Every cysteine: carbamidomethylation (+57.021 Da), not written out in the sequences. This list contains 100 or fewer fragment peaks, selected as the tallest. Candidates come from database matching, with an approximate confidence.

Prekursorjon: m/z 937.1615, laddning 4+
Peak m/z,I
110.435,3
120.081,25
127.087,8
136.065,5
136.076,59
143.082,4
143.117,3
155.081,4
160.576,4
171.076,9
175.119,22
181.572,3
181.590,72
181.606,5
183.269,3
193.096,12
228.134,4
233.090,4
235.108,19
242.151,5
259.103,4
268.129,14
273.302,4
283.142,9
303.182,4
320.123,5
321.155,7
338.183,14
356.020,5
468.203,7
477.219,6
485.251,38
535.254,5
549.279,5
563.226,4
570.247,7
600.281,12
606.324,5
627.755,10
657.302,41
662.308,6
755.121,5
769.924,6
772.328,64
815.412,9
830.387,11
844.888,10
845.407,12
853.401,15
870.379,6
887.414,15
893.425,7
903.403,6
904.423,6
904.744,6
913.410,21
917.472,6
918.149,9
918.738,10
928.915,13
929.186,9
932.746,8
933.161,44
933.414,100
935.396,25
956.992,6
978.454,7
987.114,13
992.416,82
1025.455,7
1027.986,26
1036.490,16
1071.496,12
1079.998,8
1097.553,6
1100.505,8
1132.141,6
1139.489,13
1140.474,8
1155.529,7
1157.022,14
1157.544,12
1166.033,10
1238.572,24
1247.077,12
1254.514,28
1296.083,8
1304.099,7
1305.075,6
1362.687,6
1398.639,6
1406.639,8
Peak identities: no ion series assigned
Candidate: not identified
Neutral mass: 3744.617 Da

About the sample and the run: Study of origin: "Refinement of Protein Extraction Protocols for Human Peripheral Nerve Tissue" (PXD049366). Biological source: Homo sapiens. Peptides were generated by digestion with trypsin. Recorded with HCD fragmentation (instrument: Orbitrap Eclipse).